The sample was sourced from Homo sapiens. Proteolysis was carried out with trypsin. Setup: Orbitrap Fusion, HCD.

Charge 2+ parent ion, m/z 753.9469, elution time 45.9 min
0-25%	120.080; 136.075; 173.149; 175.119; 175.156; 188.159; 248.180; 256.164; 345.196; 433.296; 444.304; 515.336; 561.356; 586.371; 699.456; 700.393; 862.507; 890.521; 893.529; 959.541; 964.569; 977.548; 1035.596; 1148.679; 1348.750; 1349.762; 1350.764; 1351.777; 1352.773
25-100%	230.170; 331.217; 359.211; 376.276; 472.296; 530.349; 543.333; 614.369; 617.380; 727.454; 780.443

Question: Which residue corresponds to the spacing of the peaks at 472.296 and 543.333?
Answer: Observed 71.037, residue mass 71.037, matched to alanine (A).

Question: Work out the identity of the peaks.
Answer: 376.276 (y1 +K[TMT6plex]), 433.296 (y2 +G), 530.349 (y3 +P), 617.380 (y4 +S), 780.443 (y5 +Y), 893.529 (y6 +L), 964.569 (y7 +A), 1035.596 (y8 +A), 1148.679 (y9 +L), 359.211 (b1 +[TMT6plex]-E), 472.296 (b2 +L), 543.333 (b3 +A), 614.369 (b4 +A), 727.454 (b5 +L), 890.521 (b6 +Y), 977.548 (b7 +S), 959.541 (b7-H2O), 331.217 (a1), 444.304 (a2), 515.336 (a3), 586.371 (a4), 699.456 (a5), 256.164 (int(LAA)), 136.075 (Imm-Y), 230.170 (whole tag)

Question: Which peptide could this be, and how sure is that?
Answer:
  [TMT6plex]-ELAALYSPGK[TMT6plex] | 0.99

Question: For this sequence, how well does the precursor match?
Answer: The theoretical value, m/z 753.9502, yields a relative error of -4.4 ppm.